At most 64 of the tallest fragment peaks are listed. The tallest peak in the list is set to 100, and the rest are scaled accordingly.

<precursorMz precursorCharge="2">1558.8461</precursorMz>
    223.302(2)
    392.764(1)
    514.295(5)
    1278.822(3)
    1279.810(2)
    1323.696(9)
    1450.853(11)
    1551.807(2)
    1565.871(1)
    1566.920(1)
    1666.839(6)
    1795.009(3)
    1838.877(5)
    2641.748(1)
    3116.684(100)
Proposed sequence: ISIPEAERQALDIDDGDLVQVIVIPIER [0.60]
Explained peaks:
514.295: y(4)
1278.822: y(11)
1323.696: b(12)
1450.853: y(13)
1551.807: b(14)
1565.871: y(14)
1666.839: b(15)
1838.877: b(17)
3116.684: prec

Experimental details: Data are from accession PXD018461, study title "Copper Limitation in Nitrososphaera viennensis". Taxonomy: Nitrososphaera viennensis EN76. Recorded for this sample: strain: EN76; material: cells; treatment: copper limitation (TETA chelator); time: 13 days; extract: TRIzol protein extract. The enzyme used for digestion was trypsin. Run on Q Exactive Plus. Charge deconvolution was applied to those fragments whose charge was readable.